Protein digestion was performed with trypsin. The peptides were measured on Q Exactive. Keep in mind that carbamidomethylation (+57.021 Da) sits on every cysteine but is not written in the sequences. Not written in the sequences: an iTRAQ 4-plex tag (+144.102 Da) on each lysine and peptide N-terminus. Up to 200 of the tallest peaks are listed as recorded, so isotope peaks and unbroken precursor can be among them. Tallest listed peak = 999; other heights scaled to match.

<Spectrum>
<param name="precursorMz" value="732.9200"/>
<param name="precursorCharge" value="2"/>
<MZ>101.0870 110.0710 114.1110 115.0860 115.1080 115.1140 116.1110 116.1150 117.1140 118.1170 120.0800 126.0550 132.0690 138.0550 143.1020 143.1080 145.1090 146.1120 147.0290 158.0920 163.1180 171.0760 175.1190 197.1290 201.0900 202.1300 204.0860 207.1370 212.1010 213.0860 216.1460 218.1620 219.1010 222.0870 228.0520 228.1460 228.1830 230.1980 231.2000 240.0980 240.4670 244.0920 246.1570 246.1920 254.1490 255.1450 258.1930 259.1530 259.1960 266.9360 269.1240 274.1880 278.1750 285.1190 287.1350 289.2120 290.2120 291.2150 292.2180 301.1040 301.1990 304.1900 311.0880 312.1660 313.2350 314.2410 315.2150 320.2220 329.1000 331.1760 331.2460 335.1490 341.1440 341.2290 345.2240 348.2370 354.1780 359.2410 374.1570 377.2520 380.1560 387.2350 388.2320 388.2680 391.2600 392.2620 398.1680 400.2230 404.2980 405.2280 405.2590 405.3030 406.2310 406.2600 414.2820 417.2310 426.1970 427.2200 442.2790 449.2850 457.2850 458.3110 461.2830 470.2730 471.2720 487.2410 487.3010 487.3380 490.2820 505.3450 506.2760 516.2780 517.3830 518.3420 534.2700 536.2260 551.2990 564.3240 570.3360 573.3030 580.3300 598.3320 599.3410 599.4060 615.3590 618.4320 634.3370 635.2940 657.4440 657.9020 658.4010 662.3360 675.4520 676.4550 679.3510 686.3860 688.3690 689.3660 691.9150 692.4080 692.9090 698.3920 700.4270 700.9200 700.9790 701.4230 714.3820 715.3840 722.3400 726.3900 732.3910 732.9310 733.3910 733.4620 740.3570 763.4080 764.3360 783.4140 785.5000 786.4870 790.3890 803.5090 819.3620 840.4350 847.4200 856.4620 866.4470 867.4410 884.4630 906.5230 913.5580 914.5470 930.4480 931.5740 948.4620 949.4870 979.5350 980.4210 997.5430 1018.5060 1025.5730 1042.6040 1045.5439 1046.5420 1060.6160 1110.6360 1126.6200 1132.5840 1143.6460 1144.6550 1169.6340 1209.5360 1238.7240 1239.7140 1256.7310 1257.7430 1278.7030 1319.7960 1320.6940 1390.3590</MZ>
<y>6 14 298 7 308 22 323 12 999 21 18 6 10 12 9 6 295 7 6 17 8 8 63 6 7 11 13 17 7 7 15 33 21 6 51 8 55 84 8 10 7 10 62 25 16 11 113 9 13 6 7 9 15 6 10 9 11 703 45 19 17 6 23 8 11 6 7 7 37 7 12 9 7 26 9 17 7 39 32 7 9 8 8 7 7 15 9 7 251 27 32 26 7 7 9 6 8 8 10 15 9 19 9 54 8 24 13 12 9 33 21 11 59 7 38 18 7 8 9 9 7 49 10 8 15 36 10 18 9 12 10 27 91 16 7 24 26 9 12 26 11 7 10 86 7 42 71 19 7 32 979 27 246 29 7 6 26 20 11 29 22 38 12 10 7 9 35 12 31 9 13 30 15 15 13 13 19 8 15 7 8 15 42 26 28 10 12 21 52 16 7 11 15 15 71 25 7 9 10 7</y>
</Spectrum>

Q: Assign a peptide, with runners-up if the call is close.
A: LM[+15.9949]EQQGTLLK
Confidence in the match: 0.99

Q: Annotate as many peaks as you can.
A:
reporter	114.1110
reporter	115.1080
reporter	115.1140
reporter	116.1110
reporter	116.1150
reporter	117.1140
reporter iso1	118.1170
intact tag	145.1090
intact tag iso1	146.1120
a1	230.1980
a1 iso1	231.2000
b1	258.1930
b1 iso1	259.1960
QGT-H2O internal	269.1240
y1-NH3	274.1880
QGT internal	287.1350
y1	291.2150
y1 iso1	292.2180
b2-CH4SO	341.2290
y2	404.2980
b2	405.2280
y2 iso1	405.3030
b2 iso1	406.2310
y7-H2O++	457.2850
b3-CH4SO	470.2730
b3-CH4SO iso1	471.2720
a3	506.2760
y3	517.3830
b3	534.2700
b4-CH4SO	598.3320
b4-CH4SO iso1	599.3410
y4	618.4320
a4	634.3370
y5-H2O	657.4440
b4	662.3360
y5	675.4520
y5 iso1	676.4550
p-CH4SO++	700.9200
p-CH4SO++ iso1	701.4230
b5-CH4SO	726.3900
b6-CH4SO	783.4140
y6-H2O	785.5000
y6-NH3	786.4870
b5	790.3890
y6	803.5090
b6	847.4200
b7-CH4SO	884.4630
y7-H2O	913.5580
y7-NH3	914.5470
b7-H2O	930.4480
y7	931.5740
b7	948.4620
b8-CH4SO	997.5430
y8-H2O	1042.6040
y8	1060.6160
y9-CH4SO	1143.6460
y9-CH4SO iso1	1144.6550

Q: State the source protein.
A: Outer dense fiber protein 2 (Odf2, A3KGV1), residues 286 to 295 (not unique: other genes encoding it, 1).

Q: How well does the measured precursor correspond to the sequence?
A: The error is -0.5 ppm relative to the theoretical m/z of 732.9203.

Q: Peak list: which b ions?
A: b1, b2, b3, b4, b5, b6 and b7.